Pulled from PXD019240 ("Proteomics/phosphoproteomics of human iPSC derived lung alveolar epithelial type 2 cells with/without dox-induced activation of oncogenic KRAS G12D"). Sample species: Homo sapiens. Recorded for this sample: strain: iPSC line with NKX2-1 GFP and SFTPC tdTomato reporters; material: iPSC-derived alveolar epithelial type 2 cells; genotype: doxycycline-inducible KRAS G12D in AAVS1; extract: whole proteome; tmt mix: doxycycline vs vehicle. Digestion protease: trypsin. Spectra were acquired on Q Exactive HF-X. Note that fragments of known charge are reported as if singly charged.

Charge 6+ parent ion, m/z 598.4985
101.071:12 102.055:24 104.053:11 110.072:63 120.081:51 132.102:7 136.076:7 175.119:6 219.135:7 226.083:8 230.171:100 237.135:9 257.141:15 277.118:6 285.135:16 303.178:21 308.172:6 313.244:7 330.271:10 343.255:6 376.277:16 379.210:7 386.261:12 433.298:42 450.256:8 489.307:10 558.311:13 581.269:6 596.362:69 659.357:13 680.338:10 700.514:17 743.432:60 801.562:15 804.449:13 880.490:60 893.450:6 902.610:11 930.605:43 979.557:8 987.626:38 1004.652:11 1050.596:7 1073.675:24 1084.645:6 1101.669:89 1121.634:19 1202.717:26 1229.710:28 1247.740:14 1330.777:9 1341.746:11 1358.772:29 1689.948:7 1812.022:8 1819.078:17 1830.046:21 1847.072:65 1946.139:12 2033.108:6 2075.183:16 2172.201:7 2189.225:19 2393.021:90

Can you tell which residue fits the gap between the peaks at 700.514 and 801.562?
The difference is 101.048, which corresponds to threonine (T), residue mass 101.048.

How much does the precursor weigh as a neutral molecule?
From (m/z − 1.00728) × 6 we get 3584.947 Da.

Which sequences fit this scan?
(tmt)-LK(tmt)TEGNEQMK(tmt)VENFEAAVHFYGK(tmt)
Conf.: 99%

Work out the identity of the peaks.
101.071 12 imm Q
102.055 24 imm E
104.053 11 imm M
110.072 63 imm H
120.081 51 imm F
132.102 7 ?
136.076 7 imm Y
175.119 6 ?
219.135 7 ?
226.083 8 ?
230.171 100 intact tag
237.135 9 int. VH
257.141 15 int. HF-CO
277.118 6 int. FE
285.135 16 int. HF
303.178 21 ?
308.172 6 int. AVH
313.244 7 ?
330.271 10 ?
343.255 6 b1
376.277 16 y1
379.210 7 int. AAVH
386.261 12 ?
433.298 42 y2
450.256 8 ?
489.307 10 int. MK(tmt)
558.311 13 ?
581.269 6 ?
596.362 69 y3
659.357 13 ?
680.338 10 ?
700.514 17 b2
743.432 60 y4
801.562 15 b3
804.449 13 ?
880.490 60 y5
893.450 6 ?
902.610 11 a4
930.605 43 b4
979.557 8 y6
987.626 38 b5
1004.652 11 ?
1050.596 7 y7
1073.675 24 a6
1084.645 6 b6-NH3
1101.669 89 b6
1121.634 19 y8
1202.717 26 ?
1229.710 28 ?
1247.740 14 ?
1330.777 9 a8
1341.746 11 b8-NH3
1358.772 29 b8
1689.948 7 ?
1812.022 8 ?
1819.078 17 a10
1830.046 21 b10-NH3
1847.072 65 b10
1946.139 12 b11
2033.108 6 ?
2075.183 16 b12
2172.201 7 b13-NH3
2189.225 19 b13
2393.021 90 ?

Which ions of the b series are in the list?
b1, b2, b3, b4, b5, b6, b8, b10, b11, b12 and b13.

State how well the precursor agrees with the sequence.
Using the theoretical m/z of 598.4985, one obtains an error of 0.0 ppm.

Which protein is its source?
Small glutamine-rich tetratricopeptide repeat-containing protein alpha (SGTA, O43765), residues 94 to 116.

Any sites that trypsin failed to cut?
The peptide has 2, after K2 and K10.